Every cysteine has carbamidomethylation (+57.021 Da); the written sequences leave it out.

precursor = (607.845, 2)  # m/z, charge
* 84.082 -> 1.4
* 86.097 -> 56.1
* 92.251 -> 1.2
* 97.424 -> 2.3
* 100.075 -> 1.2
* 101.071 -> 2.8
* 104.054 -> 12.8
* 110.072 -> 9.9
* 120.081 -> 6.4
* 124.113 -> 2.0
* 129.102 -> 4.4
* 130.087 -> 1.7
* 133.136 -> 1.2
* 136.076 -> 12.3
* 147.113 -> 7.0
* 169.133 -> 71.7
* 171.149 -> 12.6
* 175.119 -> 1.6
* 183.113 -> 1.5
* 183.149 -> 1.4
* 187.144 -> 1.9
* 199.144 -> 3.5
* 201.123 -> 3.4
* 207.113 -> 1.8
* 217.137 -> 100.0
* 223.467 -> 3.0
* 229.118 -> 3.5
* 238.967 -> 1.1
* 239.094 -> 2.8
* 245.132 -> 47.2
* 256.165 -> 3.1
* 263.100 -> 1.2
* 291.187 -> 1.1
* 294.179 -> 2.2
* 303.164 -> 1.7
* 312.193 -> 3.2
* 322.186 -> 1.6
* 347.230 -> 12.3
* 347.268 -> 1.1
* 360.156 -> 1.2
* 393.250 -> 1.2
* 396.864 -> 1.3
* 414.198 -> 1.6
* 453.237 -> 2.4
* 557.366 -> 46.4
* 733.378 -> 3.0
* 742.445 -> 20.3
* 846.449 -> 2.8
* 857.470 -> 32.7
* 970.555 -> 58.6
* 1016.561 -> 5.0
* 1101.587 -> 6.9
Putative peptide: LMLDGQPITVK
Confidence in the match: 0.99
Mods: none
Theoretical neutral mass: 1213.6740 Da
From protein: Biotin carboxyl carrier protein of putative acetyl-CoA/ propionyl-CoA carboxylase (accA, A0A060HPY2)
Position in protein: 69-79
Observed mass: 1213.675 Da
Marked peaks:
147.113 → y1+
347.230 → y3+
557.366 → y5+
742.445 → y7+
857.470 → y8+
970.555 → y9+
1101.587 → y10+
245.132 → b2+
129.102 → y1-H2O+
130.087 → y1-NH3+
217.137 → a2+
183.113 → int(TV-H2O)
201.123 → int(TV)
229.118 → int(LD)
294.179 → int(PIT-H2O)
312.193 → int(PIT)
360.156 → int(MLD)
414.198 → int(LDGQ)
84.082 → imm K-NH3
86.097 → imm L/I
101.071 → imm Q
104.054 → imm M

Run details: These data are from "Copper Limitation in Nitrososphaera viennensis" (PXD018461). Sample origin: Nitrososphaera viennensis EN76. Experimental condition: strain: EN76; material: cells; treatment: copper limitation (TETA chelator); time: 13 days; extract: TRIzol protein extract. Proteins were proteolysed with trypsin. Mass spectrometer: Q Exactive Plus. Note that fragments of known charge are reported as if singly charged.